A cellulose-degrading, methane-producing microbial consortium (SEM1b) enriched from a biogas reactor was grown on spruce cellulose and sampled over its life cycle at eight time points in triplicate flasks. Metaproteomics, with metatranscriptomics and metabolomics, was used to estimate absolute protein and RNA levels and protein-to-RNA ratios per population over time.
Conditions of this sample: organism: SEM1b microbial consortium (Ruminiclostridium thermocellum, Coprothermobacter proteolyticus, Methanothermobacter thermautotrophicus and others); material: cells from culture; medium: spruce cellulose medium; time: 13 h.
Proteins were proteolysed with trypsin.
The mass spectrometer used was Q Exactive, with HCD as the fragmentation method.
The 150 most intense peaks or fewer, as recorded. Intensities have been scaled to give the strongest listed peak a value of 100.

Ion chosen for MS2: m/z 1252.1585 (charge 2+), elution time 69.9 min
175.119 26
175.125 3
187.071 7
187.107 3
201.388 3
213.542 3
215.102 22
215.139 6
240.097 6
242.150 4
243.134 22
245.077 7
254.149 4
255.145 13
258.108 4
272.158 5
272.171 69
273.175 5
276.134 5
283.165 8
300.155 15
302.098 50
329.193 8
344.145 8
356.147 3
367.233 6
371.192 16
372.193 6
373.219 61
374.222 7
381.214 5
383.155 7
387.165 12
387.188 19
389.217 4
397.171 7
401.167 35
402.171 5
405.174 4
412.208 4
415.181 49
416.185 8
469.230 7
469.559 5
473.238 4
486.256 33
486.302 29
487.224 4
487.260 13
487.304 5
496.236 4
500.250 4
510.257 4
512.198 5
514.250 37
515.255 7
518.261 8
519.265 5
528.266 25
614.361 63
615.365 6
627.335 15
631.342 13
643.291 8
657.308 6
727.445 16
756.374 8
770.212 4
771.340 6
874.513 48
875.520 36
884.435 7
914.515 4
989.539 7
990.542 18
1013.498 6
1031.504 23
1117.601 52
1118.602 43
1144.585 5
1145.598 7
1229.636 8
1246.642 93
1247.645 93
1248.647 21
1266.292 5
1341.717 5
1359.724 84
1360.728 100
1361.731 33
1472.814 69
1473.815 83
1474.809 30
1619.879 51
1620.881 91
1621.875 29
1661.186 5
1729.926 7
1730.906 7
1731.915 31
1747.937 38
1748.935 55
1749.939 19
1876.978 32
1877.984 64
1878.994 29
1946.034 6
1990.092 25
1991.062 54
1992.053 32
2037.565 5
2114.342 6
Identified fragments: y(1) +R = 175.119; y(2) +P = 272.171; y(3) +T = 373.219; y(4) +L = 486.302; y(5) +Q = 614.361; y(6) +I = 727.445; y(7) +F = 874.513; y(8) +D = 989.539; y(9) +Q = 1117.601; y(10) +E = 1246.642; y(11) +I = 1359.724; y(12) +L = 1472.814; y(13) +F = 1619.879; y(14) +Q = 1747.937; y(15) +E = 1876.978; b(2) +VD = 215.102; b(3) +E = 344.145; b(4) +G = 401.167; b(5) +I = 514.250; b(6) +L = 627.335; b(7) +E = 756.374; b(8) +Q = 884.435; b(9) +F = 1031.504; b(10) +L = 1144.585; y(2)-NH3 = 255.145; y(11)-H2O = 1341.717; y(14)-H2O = 1729.926; y(14)-NH3 = 1730.906; b(4)-H2O = 383.155; b(5)-H2O = 496.236; b(9)-H2O = 1013.498; a(2) = 187.107; a(5) = 486.256; internal EG = 187.071; internal LT = 215.139; internal EQ-H2O = 240.097; internal IQ = 242.150; internal LE = 243.134; internal DE = 245.077; internal EQ = 258.108; internal QF = 276.134; internal EGI = 300.155; internal DEG = 302.098; internal LEQ = 371.192; internal EQF-H2O = 387.165; internal QFL = 389.217; internal EQF = 405.174; internal DEGI = 415.181; internal LEQF = 518.261; y(2) isotope = 273.175; internal LEQ isotope = 372.193; y(3) isotope = 374.222; b(4) isotope = 402.171; internal DEGI isotope = 416.185; a(5) isotope = 487.260; y(4) isotope = 487.304; b(5) isotope = 515.255; internal LEQF isotope = 519.265; y(5) isotope = 615.365; y(7) isotope = 875.520; y(9) isotope = 1118.602; b(10) isotope = 1145.598; y(10) isotope = 1247.645; y(10) 2nd isotope = 1248.647; y(11) isotope = 1360.728; y(11) 2nd isotope = 1361.731; y(12) isotope = 1473.815; y(12) 2nd isotope = 1474.809; y(13) isotope = 1620.881; y(13) 2nd isotope = 1621.875; y(14) isotope = 1748.935; y(14) 2nd isotope = 1749.939; y(15) isotope = 1877.984; y(15) 2nd isotope = 1878.994
Best match: VDEGILEQFLIEQDFIQLTPR
Estimated probability: 0.99
Mods: none | Formula: C114H179N27O36 | Calculated monoisotopic mass: 2502.3006 Da | Error: +0.7 ppm | Intensity explained: 84% | Bond coverage: 19 of 20 | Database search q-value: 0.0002 | Protein's organism: Coprothermobacter proteolyticus | Precursor neutral mass: 2502.302 Da | Stretches of unproven order: V1-D2